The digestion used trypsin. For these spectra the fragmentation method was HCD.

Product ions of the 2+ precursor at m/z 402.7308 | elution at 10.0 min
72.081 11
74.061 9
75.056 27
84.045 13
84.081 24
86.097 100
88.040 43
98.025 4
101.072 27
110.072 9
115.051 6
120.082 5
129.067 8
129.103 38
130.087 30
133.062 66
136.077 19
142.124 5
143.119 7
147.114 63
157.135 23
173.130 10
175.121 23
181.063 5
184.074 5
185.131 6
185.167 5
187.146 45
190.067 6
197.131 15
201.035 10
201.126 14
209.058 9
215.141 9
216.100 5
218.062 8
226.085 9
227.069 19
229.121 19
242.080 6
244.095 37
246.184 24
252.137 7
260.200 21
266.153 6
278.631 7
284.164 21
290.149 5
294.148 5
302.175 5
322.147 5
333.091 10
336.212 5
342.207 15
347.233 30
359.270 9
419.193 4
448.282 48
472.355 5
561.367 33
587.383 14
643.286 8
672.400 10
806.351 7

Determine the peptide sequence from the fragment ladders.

Neutral precursor mass: 803.447 Da, from m/z 402.7308 at charge 2+.

y series | from C-terminus | start H2O + H+ (19.018):
y1 147.114: +128.096 = K
y2 260.200: +113.086 = L/I
y3 347.233: +87.033 = S
y4 448.282: +101.049 = T
y5 561.367: +113.085 = L/I
MH+ - last y ion: 243.09 = a gap that fits D + Q, or E + N, or G + W (order open)

From these steps alone: [243.09]LTSLK. Any L could be I.

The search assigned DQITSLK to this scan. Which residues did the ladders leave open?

DQ accounts for the 243.09 gap (calc. 243.086).
The whole peptide comes to 803.439 Da, against 803.447 measured.

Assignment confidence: firm, 99%
Explained peaks: T immonium (74.061) | Q-NH3 immonium (84.045) | K-NH3 immonium (84.081) | L/I immonium (86.097) | a1 (88.040) | Q immonium (101.072) | y1-H2O (129.103) | y1-NH3 (130.087) | y1 (147.114) | int(SL-CO) (173.130) | int(IT-CO) (187.146) | int(IT-H2O) (197.131) | int(SL) (201.126) | int(IT) (215.141) | a2 (216.100) | b2-H2O (226.085) | b2-NH3 (227.069) | b2 (244.095) | y2 (260.200) | int(ITS-H2O) (284.164) | int(ITS) (302.175) | y6-H2O 2+ (336.212) | y3 (347.233) | y4 (448.282) | y5 (561.367) | y6-NH3 (672.400)